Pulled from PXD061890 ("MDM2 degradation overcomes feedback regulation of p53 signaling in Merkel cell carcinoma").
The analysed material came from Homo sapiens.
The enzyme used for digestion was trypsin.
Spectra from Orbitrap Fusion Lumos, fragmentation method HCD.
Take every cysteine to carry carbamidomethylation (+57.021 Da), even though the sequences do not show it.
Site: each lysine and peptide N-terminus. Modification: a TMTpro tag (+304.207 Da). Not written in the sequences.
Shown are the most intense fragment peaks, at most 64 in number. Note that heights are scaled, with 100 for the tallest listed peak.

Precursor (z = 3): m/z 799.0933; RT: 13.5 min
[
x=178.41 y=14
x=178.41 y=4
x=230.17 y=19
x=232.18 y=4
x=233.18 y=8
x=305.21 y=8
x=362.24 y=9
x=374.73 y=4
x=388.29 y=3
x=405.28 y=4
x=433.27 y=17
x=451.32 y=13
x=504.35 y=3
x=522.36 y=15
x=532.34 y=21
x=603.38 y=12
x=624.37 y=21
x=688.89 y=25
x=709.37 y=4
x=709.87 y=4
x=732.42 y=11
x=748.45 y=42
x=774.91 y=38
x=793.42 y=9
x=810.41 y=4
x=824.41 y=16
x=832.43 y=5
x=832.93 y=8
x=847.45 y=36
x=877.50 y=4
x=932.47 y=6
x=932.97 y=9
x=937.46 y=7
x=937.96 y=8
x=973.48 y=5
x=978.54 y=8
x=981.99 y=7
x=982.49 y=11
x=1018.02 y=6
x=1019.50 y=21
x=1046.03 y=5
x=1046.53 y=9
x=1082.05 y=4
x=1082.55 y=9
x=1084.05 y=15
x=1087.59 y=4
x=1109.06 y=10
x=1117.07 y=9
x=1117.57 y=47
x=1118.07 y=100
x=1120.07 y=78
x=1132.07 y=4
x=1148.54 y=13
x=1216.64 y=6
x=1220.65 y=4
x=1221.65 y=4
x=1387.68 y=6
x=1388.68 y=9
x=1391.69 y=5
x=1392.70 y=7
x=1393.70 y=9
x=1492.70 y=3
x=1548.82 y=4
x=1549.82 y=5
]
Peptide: GAVAEDGDELRTEPEAK, 0.99
Elemental formula: C89[13C]14H169N23[15N]4O37 | Calculated monoisotopic mass: 2394.2524 Da | Precursor error: +2.4 ppm | Matched intensity: 49% | Bonds covered: 13 of 16 | Order taken from the database: G7-D8, L10-R11, P14-E15
Matched peaks: 748.45 y4; 774.91 y11++; 847.45 b6; 688.89 y9++; 1019.50 b8; 624.37 y8++; 532.34 b3; 433.27 b2; 824.41 b13++; 522.36 y2; 1148.54 b9; 451.32 y1; 603.38 b4; 732.42 b5; 932.97 y14++ isotope; 793.42 precursor-NH3+++; 362.24 b1; 937.96 b15++ isotope; 305.21 cleaved tag; 832.93 y12++ isotope; 978.54 y6; 937.46 b15++; 932.47 y14++; 832.43 y12++; 1549.82 y11 isotope; 973.48 y15-NH3++; 877.50 y5; 1548.82 y11; 709.87 b11++ isotope; 374.73 y4++; 405.28 a2; 709.37 b11++; 504.35 a3